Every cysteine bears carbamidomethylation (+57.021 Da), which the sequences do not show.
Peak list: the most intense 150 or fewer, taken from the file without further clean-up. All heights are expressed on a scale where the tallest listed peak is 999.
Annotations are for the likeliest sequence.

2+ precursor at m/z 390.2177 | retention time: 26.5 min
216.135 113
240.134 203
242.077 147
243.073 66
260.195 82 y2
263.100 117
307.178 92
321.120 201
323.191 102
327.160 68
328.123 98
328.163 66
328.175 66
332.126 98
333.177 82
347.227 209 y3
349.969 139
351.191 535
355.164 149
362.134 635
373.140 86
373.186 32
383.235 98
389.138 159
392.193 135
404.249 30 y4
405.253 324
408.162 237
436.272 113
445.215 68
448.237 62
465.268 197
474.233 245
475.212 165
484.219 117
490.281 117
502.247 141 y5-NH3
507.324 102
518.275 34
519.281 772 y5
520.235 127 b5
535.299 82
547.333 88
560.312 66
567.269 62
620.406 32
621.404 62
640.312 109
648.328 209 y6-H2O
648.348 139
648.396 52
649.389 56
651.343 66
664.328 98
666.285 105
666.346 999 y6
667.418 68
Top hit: IFDGSLK [almost certain, 98%]
PTMs: none
Elemental formula: C36H58N8O11
Matched intensity: 29%
Source protein: Elongation factor 4 (lepA, B8H2Z7)
Position in protein: 217-223
Precursor neutral mass: 778.421 Da
Stretches of unproven order: L6-K7

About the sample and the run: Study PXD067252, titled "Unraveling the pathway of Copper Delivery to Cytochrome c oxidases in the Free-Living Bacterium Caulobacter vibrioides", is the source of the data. Sample species: Caulobacter vibrioides NA1000. Experimental condition: strain: NA1000; material: whole cells. Digestion: trypsin. The mass spectrometer was timsTOF Pro.